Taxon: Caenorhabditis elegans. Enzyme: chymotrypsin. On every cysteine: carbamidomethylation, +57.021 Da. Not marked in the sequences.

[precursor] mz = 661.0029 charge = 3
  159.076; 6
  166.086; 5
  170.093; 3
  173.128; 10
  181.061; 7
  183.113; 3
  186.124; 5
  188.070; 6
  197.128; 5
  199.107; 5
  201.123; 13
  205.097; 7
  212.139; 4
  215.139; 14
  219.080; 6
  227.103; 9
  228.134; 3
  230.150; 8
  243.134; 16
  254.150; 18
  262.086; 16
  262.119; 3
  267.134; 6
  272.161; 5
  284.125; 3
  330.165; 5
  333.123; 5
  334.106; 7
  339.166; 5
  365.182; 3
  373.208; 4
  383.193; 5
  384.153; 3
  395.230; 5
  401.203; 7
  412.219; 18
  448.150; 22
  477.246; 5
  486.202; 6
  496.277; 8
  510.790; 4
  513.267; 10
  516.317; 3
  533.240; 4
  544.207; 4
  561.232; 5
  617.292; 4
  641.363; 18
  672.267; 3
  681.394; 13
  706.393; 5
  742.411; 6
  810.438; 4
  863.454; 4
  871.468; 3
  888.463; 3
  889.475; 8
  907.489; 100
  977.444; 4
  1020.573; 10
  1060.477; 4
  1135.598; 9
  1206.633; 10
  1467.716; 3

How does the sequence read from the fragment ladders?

Charge 3+ and m/z 661.0029 put the neutral mass of the precursor at 1979.987 Da.

y fragments, read from the C-terminus, starting with one water and one proton (19.018):
y1 166.086: +147.068 = F
y2 267.134: +101.048 = T
y3 395.230: +128.096 = K
y4 496.277: +101.047 = T
y6 681.394: +185.117 = a gap, perhaps G + K
y7 810.438: +129.044 = E
y8 907.489: +97.051 = P
y9 1020.573: +113.084 = L/I
y10 1135.598: +115.025 = D
y11 1206.633: +71.035 = A
y13 1467.716: +261.083 = a gap, perhaps C(+57.02) + T, or M(+15.99) + N
From: last y ion; to: whole peptide (MH+); difference: 513.28 = a gap that this step does not resolve

b series (read from the N-terminus; start 1.007, a proton):
b2 159.076: +158.069 = a gap, perhaps A + S, or G + T
b3 272.161: +113.085 = L/I
b4 401.203: +129.042 = E

From b 401.203, y 1467.716 and the neutral mass: 113.08 = L/I

So far the sequence reads <gap 158.069>LEL<gap 261.083>ADLPE<gap 185.117>TKTF, with masses in place of the unread parts. L = Leu or Ile.

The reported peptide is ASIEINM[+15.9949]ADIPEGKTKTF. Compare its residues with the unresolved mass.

The gap of 158.069 is AS, calculated 158.069.
The gap of 261.083 is NM[+15.9949], calculated 261.078.
The gap of 185.117 is GK, calculated 185.116.
The peptide's calculated mass is 1979.987 Da.

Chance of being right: 0.99
Peak identities:
ion	m/z
y8	907.489
internal-NM[+15.9949]AD	448.150
internal-PEGKTK	641.363
b3-H2O	254.150
internal-PEGK	412.219
internal-NM[+15.9949]	262.086
internal-IE	243.134
internal-IE-CO	215.139
internal-SI	201.123
y6	681.394
internal-PEGKT	513.267
y9	1020.573
y11	1206.633
internal-SI-CO	173.128
internal-PE	227.103
y10	1135.598
internal-KT	230.150
y8-H2O	889.475
y4	496.277
internal-M[+15.9949]AD	334.106
b4	401.203
y2	267.134
internal-M[+15.9949]A	219.080
b2	159.076
y1	166.086
b3	272.161
internal-GK	186.124
y3	395.230
internal-PE-CO	199.107
internal-NM[+15.9949]A	333.123
internal-SIE	330.165
b4-H2O	383.193
y7	810.438
internal-KT-H2O	212.139
y9(2+)	510.790
a4	373.208
internal-PEG	284.125
y13	1467.716
internal-IN	228.134
internal-SI-H2O	183.113